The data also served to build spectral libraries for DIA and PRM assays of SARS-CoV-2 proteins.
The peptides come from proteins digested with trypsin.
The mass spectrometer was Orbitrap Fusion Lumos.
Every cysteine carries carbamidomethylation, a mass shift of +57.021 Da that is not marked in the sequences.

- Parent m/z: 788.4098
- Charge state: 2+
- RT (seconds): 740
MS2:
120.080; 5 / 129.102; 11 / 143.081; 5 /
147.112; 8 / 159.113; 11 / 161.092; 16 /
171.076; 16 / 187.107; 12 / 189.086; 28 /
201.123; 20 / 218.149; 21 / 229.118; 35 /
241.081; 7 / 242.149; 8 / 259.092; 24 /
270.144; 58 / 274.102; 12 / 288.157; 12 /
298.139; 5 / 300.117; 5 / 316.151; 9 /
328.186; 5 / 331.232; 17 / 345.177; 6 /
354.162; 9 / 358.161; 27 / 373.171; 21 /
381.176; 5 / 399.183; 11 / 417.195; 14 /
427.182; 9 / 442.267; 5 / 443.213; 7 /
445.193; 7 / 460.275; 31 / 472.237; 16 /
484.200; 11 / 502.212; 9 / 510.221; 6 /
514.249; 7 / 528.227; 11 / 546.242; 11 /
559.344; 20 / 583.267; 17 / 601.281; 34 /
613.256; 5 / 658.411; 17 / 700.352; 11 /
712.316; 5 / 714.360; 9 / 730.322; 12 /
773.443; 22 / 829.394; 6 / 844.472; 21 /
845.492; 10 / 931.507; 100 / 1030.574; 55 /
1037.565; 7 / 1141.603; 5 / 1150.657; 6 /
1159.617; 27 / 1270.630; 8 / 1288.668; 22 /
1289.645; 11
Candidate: TSVEEVSADVVEIAK
ID confidence: near certain, 99%
Alternatives: none found
Modified residues: none | Theoretical neutral mass: 1574.8039 Da | Explained intensity: 76% | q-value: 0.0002 | Observed mass: 1574.805 Da | Residues the ladder does not order: T1-S2
Peaks accounted for:
- y1-H2O, 129.102
- y1, 147.112
- int. SV-CO, 159.113
- a2, 161.092
- b2-H2O, 171.076
- int. SV, 187.107
- b2, 189.086
- y2-NH3, 201.123
- y2, 218.149
- int. VE, 229.118
- int. EE-H2O, 241.081
- int. EE, 259.092
- b3-H2O, 270.144
- int. SAD, 274.102
- b3, 288.157
- int. SVE-H2O, 298.139
- int. SVE, 316.151
- int. VVE, 328.186
- y3, 331.232
- int. VEE, 358.161
- int. VSAD, 373.171
- b4-H2O, 399.183
- b4, 417.195
- y4-H2O, 442.267
- int. DVVE, 443.213
- int. SVEE, 445.193
- y4, 460.275
- b5-H2O, 528.227
- b5, 546.242
- y5, 559.344
- y6, 658.411
- y7, 773.443
- y8, 844.472
- y9, 931.507
- y10, 1030.574
- y11-H2O, 1141.603
- y11, 1159.617
- y12, 1288.668